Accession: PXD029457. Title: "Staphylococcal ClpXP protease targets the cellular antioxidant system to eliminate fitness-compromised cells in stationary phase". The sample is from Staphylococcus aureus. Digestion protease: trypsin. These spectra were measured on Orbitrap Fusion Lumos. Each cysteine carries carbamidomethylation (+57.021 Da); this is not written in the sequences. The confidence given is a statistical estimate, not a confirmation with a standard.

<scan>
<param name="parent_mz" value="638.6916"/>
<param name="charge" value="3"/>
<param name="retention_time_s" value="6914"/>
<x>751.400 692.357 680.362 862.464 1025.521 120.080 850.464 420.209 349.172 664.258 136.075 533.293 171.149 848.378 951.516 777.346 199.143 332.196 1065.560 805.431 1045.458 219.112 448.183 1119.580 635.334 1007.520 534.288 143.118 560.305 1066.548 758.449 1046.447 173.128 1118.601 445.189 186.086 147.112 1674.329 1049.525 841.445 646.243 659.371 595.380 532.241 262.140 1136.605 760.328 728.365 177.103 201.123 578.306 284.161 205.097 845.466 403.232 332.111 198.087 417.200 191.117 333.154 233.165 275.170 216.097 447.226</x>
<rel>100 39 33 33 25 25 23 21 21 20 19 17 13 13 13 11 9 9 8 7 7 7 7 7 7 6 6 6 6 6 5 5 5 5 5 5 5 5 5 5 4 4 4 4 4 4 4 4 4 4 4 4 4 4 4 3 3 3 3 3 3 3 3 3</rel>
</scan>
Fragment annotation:
mz,ion
147.112,y1
275.170,y2
534.288,y5
635.334,y6
692.357,y7
805.431,y8
862.464,y9
1025.521,y10
199.143,b2
1007.520,y10-H2O
595.380,b6-H2O
758.449,b7-H2O
171.149,a2
136.075,imm. Y
Top candidate: VVISLTYIYGIGTSTAQK
Chance of being right: 0.99
Also possible: -
Theoretical neutral mass: 1913.0510 Da; Error: +1.0 ppm; Explained intensity: 28%; Backbone bonds with an ion: 9 of 17; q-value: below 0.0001; Taxon: Staphylococcus aureus; Residues whose order the peaks leave open: I3-I8, S14-A16